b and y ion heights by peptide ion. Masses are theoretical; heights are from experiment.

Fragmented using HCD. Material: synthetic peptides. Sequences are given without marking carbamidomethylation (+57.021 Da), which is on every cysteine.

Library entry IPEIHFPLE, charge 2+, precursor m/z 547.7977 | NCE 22
148.060 ... 81 y1;
211.144 ... 54 b2;
261.145 ... 25 y2;
340.187 ... 22 b3;
358.197 ... 151 y3;
369.203 ... 17 b6++;
417.729 ... 110 b7++;
442.729 ... 8 y7++;
453.271 ... 8 b4;
474.271 ... 290 b8++;
491.256 ... 1000 y8++;
505.266 ... 72 y4;
590.330 ... 57 b5;
642.325 ... 22 y5;
737.398 ... 166 b6;
755.409 ... 20 y6;
834.451 ... 39 b7;
884.451 ... 101 y7;
947.535 ... 83 b8;
981.504 ... 245 y8

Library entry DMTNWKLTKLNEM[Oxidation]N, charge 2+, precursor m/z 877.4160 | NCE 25
133.061 ... 313 y1;
247.075 ... 456 b2;
280.096 ... 922 y2;
348.122 ... 250 b3;
409.139 ... 240 y3;
462.165 ... 367 b4;
523.182 ... 467 y4;
636.266 ... 337 y5;
648.245 ... 662 b5;
703.858 ... 611 y11++;
737.872 ... 173 b12++;
754.382 ... 819 y12++;
764.361 ... 551 y6;
819.903 ... 905 y13++;
865.408 ... 835 y7;
889.424 ... 674 b7;
978.492 ... 1000 y8;
990.471 ... 390 b8;
1106.587 ... 791 y9;
1118.566 ... 191 b9;
1231.650 ... 258 b10;
1292.667 ... 179 y10;
1345.693 ... 213 b11

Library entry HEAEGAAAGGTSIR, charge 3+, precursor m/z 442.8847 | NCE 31
175.119 ... 126 y1;
267.109 ... 137 b2;
288.203 ... 47 y2;
298.127 ... 50 b6++;
331.185 ... 40 y7++;
333.646 ... 65 b7++;
338.146 ... 38 b3;
369.164 ... 63 b8++;
375.235 ... 130 y3;
467.188 ... 25 b4;
476.283 ... 98 y4;
524.210 ... 214 b5;
533.304 ... 288 y5;
590.326 ... 1000 y6;
595.247 ... 594 b6;
661.363 ... 315 y7;
666.284 ... 621 b7;
732.400 ... 78 y8;
737.321 ... 57 b8

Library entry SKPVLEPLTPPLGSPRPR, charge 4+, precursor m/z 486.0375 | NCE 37
175.119 ... 37 y1;
216.134 ... 96 b2;
263.166 ... 9 y4++;
263.173 ... 9 b5++;
272.172 ... 72 y2;
293.843 ... 18 y8+++;
313.187 ... 16 b3;
326.194 ... 82 y9+++;
327.695 ... 15 b6++;
335.193 ... 27 y6++;
376.221 ... 13 b7++;
391.735 ... 84 y7++;
412.255 ... 39 b4;
440.262 ... 915 y8++;
488.788 ... 1000 y9++;
525.326 ... 112 y4;
525.340 ... 112 b5;
539.312 ... 361 y10++;
595.854 ... 62 y11++;
612.358 ... 15 y5;
644.380 ... 139 y12++;
654.382 ... 175 b6;
669.379 ... 108 y6;
751.435 ... 27 b7;
765.444 ... 55 y14++;
782.463 ... 67 y7;
863.504 ... 27 y16++;
864.519 ... 39 b8;
879.516 ... 219 y8;
976.569 ... 70 y9

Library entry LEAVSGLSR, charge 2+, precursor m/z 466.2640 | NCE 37
175.119 ... 256 y1;
243.134 ... 682 b2;
260.148 ... 5 y5++;
262.151 ... 42 y2;
314.171 ... 199 b3;
375.235 ... 25 y3;
432.257 ... 165 y4;
519.289 ... 688 y5;
618.357 ... 299 y6;
689.394 ... 1000 y7;
818.437 ... 245 y8

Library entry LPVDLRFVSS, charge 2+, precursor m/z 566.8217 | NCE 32
106.050 ... 66 y1;
193.082 ... 186 y2;
211.144 ... 208 b2;
310.213 ... 26 b3;
347.716 ... 15 b6++;
421.250 ... 37 b7++;
425.239 ... 44 b4;
470.784 ... 34 b8++;
510.280 ... 1000 y9++;
514.300 ... 24 b9++;
595.320 ... 99 y5;
694.425 ... 26 b6;
708.404 ... 475 y6;
823.431 ... 929 y7;
841.493 ... 36 b7;
922.499 ... 699 y8;
940.561 ... 58 b8;
1019.552 ... 360 y9